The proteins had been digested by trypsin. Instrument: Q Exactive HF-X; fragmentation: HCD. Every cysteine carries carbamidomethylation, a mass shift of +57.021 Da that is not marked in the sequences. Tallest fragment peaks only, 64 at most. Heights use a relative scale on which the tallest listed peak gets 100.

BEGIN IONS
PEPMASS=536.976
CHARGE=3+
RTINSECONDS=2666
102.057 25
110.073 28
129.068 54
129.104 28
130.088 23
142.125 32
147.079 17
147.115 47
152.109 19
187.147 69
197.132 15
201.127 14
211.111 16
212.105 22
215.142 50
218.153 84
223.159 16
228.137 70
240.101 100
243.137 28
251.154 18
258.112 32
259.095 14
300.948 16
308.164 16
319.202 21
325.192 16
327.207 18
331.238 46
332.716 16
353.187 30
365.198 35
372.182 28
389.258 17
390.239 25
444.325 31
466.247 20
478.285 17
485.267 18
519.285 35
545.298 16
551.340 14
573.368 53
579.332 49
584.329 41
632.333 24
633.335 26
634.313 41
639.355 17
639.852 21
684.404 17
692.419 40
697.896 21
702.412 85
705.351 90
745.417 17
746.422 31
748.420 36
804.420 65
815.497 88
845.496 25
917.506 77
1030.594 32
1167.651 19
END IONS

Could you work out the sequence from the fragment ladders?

A neutral mass of 1607.906 Da follows from the precursor at m/z 536.976 with charge 3+.

The y ladder begins at 19.018 (water plus a proton) and is read from the C-terminus:
y1 147.115: +128.097 = K
y2 218.153: +71.038 = A
y3 319.202: +101.049 = T
y4 390.239: +71.037 = A
y5 519.285: +129.046 = E
y6 634.313: +115.028 = D
y7 705.351: +71.038 = A
y8 804.420: +99.069 = V
y9 917.506: +113.086 = L/I
y10 1030.594: +113.088 = L/I
y11 1167.651: +137.057 = H
MH+ minus the last y ion: 441.26 = a gap that this step does not resolve

The b ladder begins at 1.007 (a proton) and is read from the N-terminus:
b2 215.142: +214.135 = tentatively L/I + T, order unknown
b 579.332: +364.190 = a gap that this step does not resolve
b 692.419: +113.087 = L/I

Given the precursor mass, the b ion at 215.142 and the y ion at 1167.651 break bonds that are 227.13 apart: tentatively A + R, or L/I + N, or Q + V, order unknown

Sequence with mass gaps: (214.135 Da)(227.13 Da)HLLVADEATAK. I and L are not distinguished.

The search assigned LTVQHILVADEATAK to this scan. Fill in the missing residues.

Gap 214.135 -> LT (214.132)
Gap 227.13 -> VQ (227.127)
The peptide's calculated mass is 1607.888 Da.

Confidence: 0.99
Ion assignments: 102.06 = imm E | 110.07 = imm H | 129.10 = y1-H2O | 130.09 = y1-NH3 | 147.12 = y1 | 187.15 = a2 | 197.13 = b2-H2O | 201.13 = y2-NH3 | 215.14 = b2 | 218.15 = y2 | 223.16 = internal HI-CO | 251.15 = internal HI | 319.20 = y3 | 365.20 = internal VQH | 390.24 = y4 | 466.25 = internal TVQH | 478.29 = internal VQHI | 519.29 = y5 | 551.34 = a5 | 579.33 = b5 | 584.33 = y11++ | 634.31 = y6 | 639.36 = y12-H2O++ | 639.85 = y12-NH3++ | 692.42 = b6 | 697.90 = y13++ | 705.35 = y7 | 748.42 = y14++ | 804.42 = y8 | 917.51 = y9 | 1030.59 = y10 | 1167.65 = y11
Likely interfering peptide: LNVLSPVDSK (2+), giving 228.14 = b2 | 327.21 = b3 | 545.30 = y5 | 632.33 = y6 | 745.42 = y7